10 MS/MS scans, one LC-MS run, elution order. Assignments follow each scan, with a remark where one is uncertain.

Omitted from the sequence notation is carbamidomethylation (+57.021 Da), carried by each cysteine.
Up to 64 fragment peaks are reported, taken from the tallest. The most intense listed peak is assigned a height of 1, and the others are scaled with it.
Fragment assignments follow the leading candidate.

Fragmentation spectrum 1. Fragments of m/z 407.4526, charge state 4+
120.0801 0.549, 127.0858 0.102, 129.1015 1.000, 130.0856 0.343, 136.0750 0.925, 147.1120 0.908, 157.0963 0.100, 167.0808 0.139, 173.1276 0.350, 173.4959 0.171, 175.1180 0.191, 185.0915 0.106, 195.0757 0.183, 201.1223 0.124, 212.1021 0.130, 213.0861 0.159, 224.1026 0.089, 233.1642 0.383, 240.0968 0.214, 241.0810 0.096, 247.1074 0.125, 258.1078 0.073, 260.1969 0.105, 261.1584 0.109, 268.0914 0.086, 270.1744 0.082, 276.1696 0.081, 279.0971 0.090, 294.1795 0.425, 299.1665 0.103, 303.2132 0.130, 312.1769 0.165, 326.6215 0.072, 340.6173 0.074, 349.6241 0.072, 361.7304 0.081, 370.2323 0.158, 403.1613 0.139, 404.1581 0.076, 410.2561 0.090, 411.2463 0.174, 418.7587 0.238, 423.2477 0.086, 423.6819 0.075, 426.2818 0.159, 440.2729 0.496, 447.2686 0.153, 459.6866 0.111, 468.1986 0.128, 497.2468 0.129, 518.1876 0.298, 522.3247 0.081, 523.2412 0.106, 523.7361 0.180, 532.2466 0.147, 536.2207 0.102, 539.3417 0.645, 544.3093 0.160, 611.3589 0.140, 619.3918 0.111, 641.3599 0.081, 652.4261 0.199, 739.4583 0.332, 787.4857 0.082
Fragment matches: y1 +K (147.11), y2 +R (303.21), y3 +H (440.27), y4 +V (539.34), y4^2+ (270.17), y5 +I (652.43), y6 +S (739.46), y6^2+ (370.23), y7^2+ +P (418.76), y8^2+ +G (447.27), b2 +QE (258.11), b4 +YD[Dehydrated] (518.19), y1-18 (129.10), y1-17 (130.09), y3-17 (423.25), b2-18 (240.10), b2-17 (241.08), b3-18 (403.16), internal PS-28 (157.10), internal PS-18 (167.08), internal SI-28 (173.13), internal PS (185.09), internal SI (201.12), immonium Y (136.08)
Top candidate: QEYD[Dehydrated]ESGPSIVHRK
Conf.: 50%
Also possible: QEYDES[Dehydrated]GPSIVHRK 20%; QEYDE[Dehydrated]SGPSIVHRK 15%
Same sequence; the site is what is uncertain.

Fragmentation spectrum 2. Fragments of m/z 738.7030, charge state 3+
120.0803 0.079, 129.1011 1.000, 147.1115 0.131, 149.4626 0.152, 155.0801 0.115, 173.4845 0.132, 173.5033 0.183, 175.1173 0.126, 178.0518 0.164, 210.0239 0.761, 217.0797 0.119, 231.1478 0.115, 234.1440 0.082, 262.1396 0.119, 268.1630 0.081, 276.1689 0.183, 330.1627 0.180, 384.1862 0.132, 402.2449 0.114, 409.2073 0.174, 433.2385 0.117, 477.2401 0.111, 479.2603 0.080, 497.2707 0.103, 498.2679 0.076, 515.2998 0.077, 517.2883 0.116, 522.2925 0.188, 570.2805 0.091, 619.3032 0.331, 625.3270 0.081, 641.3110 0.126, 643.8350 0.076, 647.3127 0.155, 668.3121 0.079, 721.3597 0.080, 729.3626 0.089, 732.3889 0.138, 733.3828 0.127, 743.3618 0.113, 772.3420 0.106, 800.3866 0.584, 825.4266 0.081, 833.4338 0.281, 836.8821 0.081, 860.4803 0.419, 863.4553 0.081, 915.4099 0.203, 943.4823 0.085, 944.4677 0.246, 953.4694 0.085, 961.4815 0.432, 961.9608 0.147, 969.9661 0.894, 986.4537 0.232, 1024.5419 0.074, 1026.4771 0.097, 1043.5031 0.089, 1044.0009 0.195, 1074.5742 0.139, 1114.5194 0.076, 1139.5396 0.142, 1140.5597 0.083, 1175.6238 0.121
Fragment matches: y1 +R (175.12), y3 +LN (402.24), y6 +PED (743.36), y7 +G (800.39), y8 +N[Deamidated] (915.41), y9 +A (986.45), y10 +Q (1114.52), y13^2+ +HEY (772.34), y17^2+ (969.97), y18^2+ +F (1043.50), b2 +KF (276.17), internal PGI (268.16), immonium F (120.08), y18^2+ M+1 (1044.00)
Top candidate: KFPGIKHEYQAN[Deamidated]GPEDLNR
Conf.: 99%
Molecular formula: C98H148N28O31; Calculated monoisotopic mass: 2213.0865 Da; Error: +0.3 ppm; Explained intensity: 27%; Protein: Destrin (Dstn, Q9R0P5)

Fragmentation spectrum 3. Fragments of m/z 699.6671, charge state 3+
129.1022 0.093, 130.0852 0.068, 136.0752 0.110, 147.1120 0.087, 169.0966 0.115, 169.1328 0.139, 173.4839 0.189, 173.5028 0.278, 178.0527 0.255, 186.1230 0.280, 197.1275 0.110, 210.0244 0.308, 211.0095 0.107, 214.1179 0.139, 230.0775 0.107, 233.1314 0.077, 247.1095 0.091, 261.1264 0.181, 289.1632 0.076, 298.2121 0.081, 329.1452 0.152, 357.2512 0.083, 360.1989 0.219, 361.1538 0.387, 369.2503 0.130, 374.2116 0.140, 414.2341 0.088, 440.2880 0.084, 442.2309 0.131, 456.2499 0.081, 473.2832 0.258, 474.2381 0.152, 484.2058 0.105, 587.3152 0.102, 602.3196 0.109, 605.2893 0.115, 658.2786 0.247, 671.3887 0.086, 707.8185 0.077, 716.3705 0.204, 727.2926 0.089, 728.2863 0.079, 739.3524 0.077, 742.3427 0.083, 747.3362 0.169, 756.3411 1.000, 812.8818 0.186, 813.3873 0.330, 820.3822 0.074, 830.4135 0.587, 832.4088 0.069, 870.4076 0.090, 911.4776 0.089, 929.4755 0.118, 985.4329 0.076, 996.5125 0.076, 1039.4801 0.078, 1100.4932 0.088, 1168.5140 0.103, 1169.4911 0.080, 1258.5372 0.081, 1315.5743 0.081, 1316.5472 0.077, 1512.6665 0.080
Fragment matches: y2 +NR (289.16), y3 +A (360.20), y4 +L (473.28), y5 +E (602.32), y6 +N (716.37), y7 +N (830.41), y8 +V (929.48), b4 (442.23), b7 +PAE (739.35), b10 +GEN (1039.48), b11 +E (1168.51), y4-17 (456.25), y7-17 (813.39), y8-18 (911.48), a4 (414.23), internal N[Deamidated]NV (329.15), internal PAEGE (484.21)
Top candidate: IN[Deamidated]NVPAEGENEVNNELANR
Conf.: 65%
Also possible: INN[Deamidated]VPAEGENEVNNELANR 35%
Same sequence; the site is what is uncertain.
Protein: CYFIP-related Rac1 interactor B (Cyrib, Q921M7)

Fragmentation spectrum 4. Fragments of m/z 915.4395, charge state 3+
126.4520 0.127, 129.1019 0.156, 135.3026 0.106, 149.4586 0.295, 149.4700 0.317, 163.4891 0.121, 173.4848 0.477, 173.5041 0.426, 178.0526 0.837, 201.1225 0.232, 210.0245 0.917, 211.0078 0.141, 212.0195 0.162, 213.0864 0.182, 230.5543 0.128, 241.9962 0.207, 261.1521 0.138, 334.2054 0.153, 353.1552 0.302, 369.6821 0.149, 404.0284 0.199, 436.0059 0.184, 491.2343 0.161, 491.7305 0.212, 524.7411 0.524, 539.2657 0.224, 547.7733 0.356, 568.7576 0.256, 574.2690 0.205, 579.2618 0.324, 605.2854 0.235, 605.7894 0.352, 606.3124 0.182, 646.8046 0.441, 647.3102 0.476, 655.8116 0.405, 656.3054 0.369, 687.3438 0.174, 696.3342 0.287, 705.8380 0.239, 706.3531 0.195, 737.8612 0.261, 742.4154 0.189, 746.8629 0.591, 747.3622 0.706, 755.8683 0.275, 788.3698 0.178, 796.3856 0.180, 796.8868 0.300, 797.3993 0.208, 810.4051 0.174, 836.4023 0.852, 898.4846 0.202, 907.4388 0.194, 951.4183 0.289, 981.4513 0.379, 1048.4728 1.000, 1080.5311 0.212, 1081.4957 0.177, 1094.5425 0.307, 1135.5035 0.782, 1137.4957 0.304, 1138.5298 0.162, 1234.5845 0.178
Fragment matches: y3 +GGK (261.15), y6 +CAS (579.26), y9 +GSL (836.40), y10 +D (951.42), y11 +P (1048.47), y11^2+ (524.74), y12 +S (1135.50), y13 +V (1234.58), b3 +TNH (353.16), b9 (981.45), b9^2+ (491.23), b10 +L (1094.54), b10^2+ (547.77), b11^2+ +N[Deamidated] (605.29), b12^2+ +T (655.81), b14^2+ +VT (755.87), y1-18 (129.10), b10-17^2+ (539.27), b12-18^2+ (646.80), b13-18^2+ (696.33), b14-18^2+ (746.86), b14-17^2+ (747.36), b15-18^2+ (796.39), b15-17^2+ (796.89), internal TV (201.12), internal PD (213.09), b12-18^2+ M+1 (647.31)
Top candidate: TNHIGHTGYLN[Deamidated]TVTVSPDGSLCASGGK
Conf.: 90%
Molecular formula: C115H182N34O42S; Calculated monoisotopic mass: 2743.2872 Da; Error: +3.5 ppm; Explained intensity: 52%; Protein: Small ribosomal subunit protein RACK1 (Rack1, P68040)

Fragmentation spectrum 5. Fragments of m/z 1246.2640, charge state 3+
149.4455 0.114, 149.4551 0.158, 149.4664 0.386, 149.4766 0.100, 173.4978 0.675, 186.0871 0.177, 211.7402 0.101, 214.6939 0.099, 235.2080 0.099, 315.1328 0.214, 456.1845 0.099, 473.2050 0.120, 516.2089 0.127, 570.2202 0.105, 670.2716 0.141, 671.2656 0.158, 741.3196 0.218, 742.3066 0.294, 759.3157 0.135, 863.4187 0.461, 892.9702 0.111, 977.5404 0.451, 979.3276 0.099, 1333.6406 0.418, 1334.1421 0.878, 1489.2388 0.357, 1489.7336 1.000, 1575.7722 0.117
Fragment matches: y6 (863.42), y25^2+ (1333.64), y28^2+ +PTL (1489.24), b2 +NA (186.09), b3 +E (315.13), b5 +NS (516.21), b8 +ATA (759.32), b6-17 (570.22), b7-18 (670.27), b7-17 (671.27), b8-18 (741.32), b8-17 (742.31), y25^2+ M+1 (1334.14), y28^2+ M+1 (1489.73)
Top candidate: NAENSATAPTLPGSTSATTATTTPAVDESKPWNQYR selected as M+1
Conf.: 60%

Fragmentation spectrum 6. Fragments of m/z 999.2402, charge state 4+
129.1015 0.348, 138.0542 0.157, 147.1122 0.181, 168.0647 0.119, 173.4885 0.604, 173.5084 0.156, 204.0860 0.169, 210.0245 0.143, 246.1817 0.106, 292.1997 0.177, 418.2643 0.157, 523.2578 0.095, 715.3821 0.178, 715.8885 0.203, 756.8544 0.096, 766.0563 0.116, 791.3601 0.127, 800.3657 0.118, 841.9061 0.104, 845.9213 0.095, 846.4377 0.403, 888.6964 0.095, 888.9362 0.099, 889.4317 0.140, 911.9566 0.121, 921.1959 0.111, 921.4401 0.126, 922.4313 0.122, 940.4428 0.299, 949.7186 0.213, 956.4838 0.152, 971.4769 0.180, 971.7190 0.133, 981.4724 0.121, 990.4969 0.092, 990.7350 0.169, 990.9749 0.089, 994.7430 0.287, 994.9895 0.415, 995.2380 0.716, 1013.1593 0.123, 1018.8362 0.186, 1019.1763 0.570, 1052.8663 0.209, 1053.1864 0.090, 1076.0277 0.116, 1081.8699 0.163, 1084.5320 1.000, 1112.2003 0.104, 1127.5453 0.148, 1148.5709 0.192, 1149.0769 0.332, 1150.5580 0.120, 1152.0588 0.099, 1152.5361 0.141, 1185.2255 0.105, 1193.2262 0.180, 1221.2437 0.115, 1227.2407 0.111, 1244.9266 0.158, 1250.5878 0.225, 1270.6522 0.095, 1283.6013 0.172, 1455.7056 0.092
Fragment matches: y1 +K (147.11), y2 +V (246.18), y4 +TA (418.26), y13^2+ (715.38), y15^2+ +FD (846.44), y19^2+ (1084.53), y20^2+ +K (1148.57), y20^3+ (766.06), y28^3+ (1018.84), b9 (940.44), b15^2+ (756.85), b16^2+ +S (800.37), b22^2+ (1152.06), b26^3+ (922.43), b31^3+ (1112.20), y1-18 (129.10), y19-17^2+ (1076.03), b16-18^2+ (791.36), p-18^4+ (994.74), p-17^4+ (994.99), y13^2+ M+1 (715.89), p-17^4+ M+1 (995.24), y28^3+ M+1 (1019.18), y20^2+ M+1 (1149.08)
Top candidate: LSLEGDHSTPPSAYGSVKPYTN[Deamidated]FDAERDALNIETAVK
Conf.: 85%
Molecular formula: C175H269N45O62; Calculated monoisotopic mass: 3992.9280 Da; Error: +0.9 ppm; Explained intensity: 52%; Protein: Annexin A2 (Anxa2, P07356)

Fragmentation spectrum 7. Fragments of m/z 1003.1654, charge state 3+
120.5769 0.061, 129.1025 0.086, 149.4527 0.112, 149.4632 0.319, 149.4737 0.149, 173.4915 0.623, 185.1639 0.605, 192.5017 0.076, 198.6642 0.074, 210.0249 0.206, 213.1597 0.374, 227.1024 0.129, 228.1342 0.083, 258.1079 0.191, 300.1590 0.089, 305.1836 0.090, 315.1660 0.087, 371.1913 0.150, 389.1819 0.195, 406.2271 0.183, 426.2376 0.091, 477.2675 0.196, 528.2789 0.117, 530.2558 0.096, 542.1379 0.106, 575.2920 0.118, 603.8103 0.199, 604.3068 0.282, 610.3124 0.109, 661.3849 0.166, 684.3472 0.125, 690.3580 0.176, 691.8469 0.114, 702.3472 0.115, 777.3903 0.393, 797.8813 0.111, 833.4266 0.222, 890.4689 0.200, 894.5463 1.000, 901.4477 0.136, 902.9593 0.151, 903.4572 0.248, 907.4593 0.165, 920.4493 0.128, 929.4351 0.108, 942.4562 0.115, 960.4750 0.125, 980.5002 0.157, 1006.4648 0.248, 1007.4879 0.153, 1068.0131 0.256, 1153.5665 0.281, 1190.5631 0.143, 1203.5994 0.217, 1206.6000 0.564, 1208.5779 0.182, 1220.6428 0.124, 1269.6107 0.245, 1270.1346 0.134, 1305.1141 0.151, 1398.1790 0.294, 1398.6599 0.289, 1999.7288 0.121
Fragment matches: y3 +ASK (305.18), y4 +T (406.23), y5 +A (477.27), y7 +AI (661.38), y9 +GD (833.43), y10 +F (980.50), y12 +PE (1206.60), y12^2+ (603.81), y18^2+ (902.96), b2 +VL (213.16), b7 (702.35), b24^2+ (1208.58), y1-18 (129.10), b7-18 (684.35), b14-18^2+ (691.85), a2 (185.16), internal GEA (258.11), internal AKN[Deamidated] (315.17), internal LGEA (371.19), y12^2+ M+1 (604.31), y18^2+ M+1 (903.46)
Top candidate: VLGEAMTGISQNAKN[Deamidated]GNLPEFGDAIATASK selected as M+2
Conf.: 70%
Also possible: VLGEAMTGISQNAKNGN[Deamidated]LPEFGDAIATASK selected as M+2 15%
Protein: Talin-1 (Tln1, P26039)

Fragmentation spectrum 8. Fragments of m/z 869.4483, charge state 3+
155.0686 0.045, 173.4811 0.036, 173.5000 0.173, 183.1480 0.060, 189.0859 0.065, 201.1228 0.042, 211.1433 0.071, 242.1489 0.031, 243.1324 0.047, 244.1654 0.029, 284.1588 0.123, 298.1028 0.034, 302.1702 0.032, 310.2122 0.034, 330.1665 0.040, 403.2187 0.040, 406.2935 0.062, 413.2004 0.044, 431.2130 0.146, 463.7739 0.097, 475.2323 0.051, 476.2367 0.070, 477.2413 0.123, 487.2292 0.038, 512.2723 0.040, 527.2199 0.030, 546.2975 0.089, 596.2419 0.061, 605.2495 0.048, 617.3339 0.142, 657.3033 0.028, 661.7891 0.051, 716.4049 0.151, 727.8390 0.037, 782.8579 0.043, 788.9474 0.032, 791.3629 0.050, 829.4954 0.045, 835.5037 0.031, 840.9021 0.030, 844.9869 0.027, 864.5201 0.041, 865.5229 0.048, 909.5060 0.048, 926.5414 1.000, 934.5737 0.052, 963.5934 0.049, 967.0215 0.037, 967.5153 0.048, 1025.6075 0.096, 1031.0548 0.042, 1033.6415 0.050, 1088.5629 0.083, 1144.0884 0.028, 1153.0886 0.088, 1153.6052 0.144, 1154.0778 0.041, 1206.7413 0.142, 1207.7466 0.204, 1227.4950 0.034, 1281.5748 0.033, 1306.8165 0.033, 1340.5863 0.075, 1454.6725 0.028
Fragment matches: y5 (546.30), y6 +A (617.33), y7 +V (716.40), y8 +L (829.50), y9 +P (926.54), y9^2+ (463.77), y10 +V (1025.61), y17^2+ (909.51), y18^2+ +D (967.02), y19^2+ +Q (1031.05), y20^2+ +D (1088.56), y21^2+ +E (1153.09), b2 +TS (189.09), b3 +I (302.17), b4 +E (431.21), b11 (1227.50), b12 +L (1340.59), y21-18^2+ (1144.09), b3-18 (284.16), b4-18 (413.20), a4 (403.22), internal PL-28 (183.15), internal SI (201.12), internal PL (211.14), internal LQ (242.15), internal IE (243.13), internal VPL (310.21), internal SIE (330.17), y18^2+ M+1 (967.52)
Top candidate: TSIEDQDELSSLLQVPLVAGTVNR with a sodium ion in place of a proton (+21.982 Da); the site is not settled
Conf.: 90%
Protein: Eukaryotic translation initiation factor 6 (Eif6, O55135)

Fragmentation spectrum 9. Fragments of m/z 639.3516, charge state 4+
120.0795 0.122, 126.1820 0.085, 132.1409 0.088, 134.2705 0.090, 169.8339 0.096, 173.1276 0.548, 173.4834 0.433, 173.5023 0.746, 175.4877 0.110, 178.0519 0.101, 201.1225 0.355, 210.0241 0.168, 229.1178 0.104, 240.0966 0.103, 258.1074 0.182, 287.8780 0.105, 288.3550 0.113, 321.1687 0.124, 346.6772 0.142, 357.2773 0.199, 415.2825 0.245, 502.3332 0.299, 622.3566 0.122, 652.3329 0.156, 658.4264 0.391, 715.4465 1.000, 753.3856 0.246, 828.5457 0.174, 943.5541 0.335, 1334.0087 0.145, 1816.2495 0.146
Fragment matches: y4 (502.33), y6 +GV (658.43), y7 +G (715.45), y9 +DI (943.55), b2 +TV (201.12), b7-18 (652.33), b8-18 (753.39), a2 (173.13), internal VE (229.12), internal EQ-18 (240.10), internal EQ (258.11)
Top candidate: TVASPDVTVEAAVEQIDIGGVTLLR selected as M+1
Conf.: 90%
Molecular formula: C111H189N29O39; Calculated monoisotopic mass: 2552.3697 Da; Explained intensity: 51%; Protein: Bifunctional purine biosynthesis protein ATIC (Atic, Q9CWJ9)

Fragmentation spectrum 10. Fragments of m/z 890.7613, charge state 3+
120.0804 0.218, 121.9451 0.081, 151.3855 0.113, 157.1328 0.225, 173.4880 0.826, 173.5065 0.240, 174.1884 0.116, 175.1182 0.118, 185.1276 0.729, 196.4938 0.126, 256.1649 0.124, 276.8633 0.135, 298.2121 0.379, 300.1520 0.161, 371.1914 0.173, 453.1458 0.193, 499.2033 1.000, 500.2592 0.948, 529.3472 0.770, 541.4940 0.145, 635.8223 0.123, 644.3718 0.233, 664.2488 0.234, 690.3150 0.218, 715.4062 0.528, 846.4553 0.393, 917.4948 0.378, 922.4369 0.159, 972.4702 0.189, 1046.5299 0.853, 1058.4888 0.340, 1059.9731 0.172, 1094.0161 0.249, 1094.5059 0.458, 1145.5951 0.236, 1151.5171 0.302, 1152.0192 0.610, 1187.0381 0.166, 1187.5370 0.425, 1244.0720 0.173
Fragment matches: y1 +R (175.12), y5 (529.35), y6 +D (644.37), y7 +A (715.41), y8 +M (846.46), y9 +A (917.49), y10 +E (1046.53), y11 +V (1145.60), y18^2+ (972.47), y20^2+ +GD (1058.49), y21^2+ +A (1094.02), y22^2+ +D (1151.52), y23^2+ +A (1187.04), b2 +LA (185.13), b3 +L (298.21), a2 (157.13), internal ALA (256.16), internal ALAD (371.19), immonium F (120.08), y22^2+ M+1 (1152.02), y23^2+ M+1 (1187.54)
Top candidate: LALADAGDTVEDANFVEAMADAGILR, carrying a sodium ion in place of a proton (+21.982 Da) at an undetermined site
Conf.: 90%
Protein: Leucine--tRNA ligase, cytoplasmic (Lars1, Q8BMJ2)

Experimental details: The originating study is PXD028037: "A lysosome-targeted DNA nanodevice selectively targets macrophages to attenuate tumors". Sample from Mus musculus. The peptides result from digestion with trypsin. Run on Orbitrap Fusion Lumos, fragmented with HCD.